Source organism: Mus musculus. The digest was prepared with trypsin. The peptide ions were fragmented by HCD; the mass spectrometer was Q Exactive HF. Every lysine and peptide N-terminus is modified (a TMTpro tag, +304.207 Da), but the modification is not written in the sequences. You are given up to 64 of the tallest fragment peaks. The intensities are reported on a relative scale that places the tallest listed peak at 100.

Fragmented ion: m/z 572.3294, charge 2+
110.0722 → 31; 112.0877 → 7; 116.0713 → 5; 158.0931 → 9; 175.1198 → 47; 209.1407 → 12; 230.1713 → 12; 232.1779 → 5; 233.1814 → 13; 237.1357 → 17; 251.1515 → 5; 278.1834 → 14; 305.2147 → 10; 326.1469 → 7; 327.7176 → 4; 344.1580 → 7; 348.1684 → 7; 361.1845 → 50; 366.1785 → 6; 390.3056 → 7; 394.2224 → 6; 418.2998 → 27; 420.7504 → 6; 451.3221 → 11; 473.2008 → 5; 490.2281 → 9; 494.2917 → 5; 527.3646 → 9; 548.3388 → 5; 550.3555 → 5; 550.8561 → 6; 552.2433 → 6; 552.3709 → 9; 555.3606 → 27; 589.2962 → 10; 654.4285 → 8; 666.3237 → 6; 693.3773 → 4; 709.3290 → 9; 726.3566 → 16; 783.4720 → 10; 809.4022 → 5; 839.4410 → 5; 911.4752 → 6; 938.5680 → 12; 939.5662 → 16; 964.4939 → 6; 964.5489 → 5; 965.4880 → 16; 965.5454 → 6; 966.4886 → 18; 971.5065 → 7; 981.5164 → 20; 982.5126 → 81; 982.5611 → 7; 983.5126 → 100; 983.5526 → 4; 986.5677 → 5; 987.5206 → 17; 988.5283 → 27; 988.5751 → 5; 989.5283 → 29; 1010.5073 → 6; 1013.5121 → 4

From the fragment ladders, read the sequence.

A precursor at m/z 572.3294 with charge 2+ means a neutral mass of 1142.644 Da.

Beginning at water plus a proton (19.018), read the y ions from the C-terminus:
y1 175.1198: +156.1020 = R
y(n) 361.1845: +186.0647 = a gap consistent with W, or A + D, or E + G
y(n) 490.2281: +129.0436 = E
y(n) 589.2962: +99.0681 = V
y(n) 726.3566: +137.0604 = H
Delta (MH+ - last y): 417.29 = L/I with the terminal +304.21

Starting from a proton (1.007), the b series reads from the N-terminus:
b1 418.2998: +417.2925 = L/I with the terminal +304.21
b2 555.3606: +137.0608 = H
b3 654.4285: +99.0679 = V
b4 783.4720: +129.0435 = E
Last b -> MH+ - H2O (whole peptide): 342.17 = a gap consistent with R + W

So far the sequence reads LHVE{186.0647}R, with masses in place of the unread parts. L is written for L/I.

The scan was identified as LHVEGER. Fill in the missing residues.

186.0647 = GE (calculated 186.064)
Its calculated mass is 1142.637 Da, and the precursor gives 1142.644.

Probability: 99%
Marked peaks: immonium H at 110.0722 | immonium R-NH3 at 112.0877 | y(1)-NH3 at 158.0931 | y(1) at 175.1198 | whole tag at 305.2147 | y(3)-NH3 at 344.1580 | HVE-H2O internal at 348.1684 | y(3) at 361.1845 | HVE internal at 366.1785 | a(1) at 390.3056 | b(1) at 418.2998 | b(5)(2+) at 420.7504 | y(4)-NH3 at 473.2008 | y(4) at 490.2281 | a(2) at 527.3646 | b(2) at 555.3606 | y(5) at 589.2962 | b(3) at 654.4285 | y(6)-NH3 at 709.3290 | y(6) at 726.3566 | b(4) at 783.4720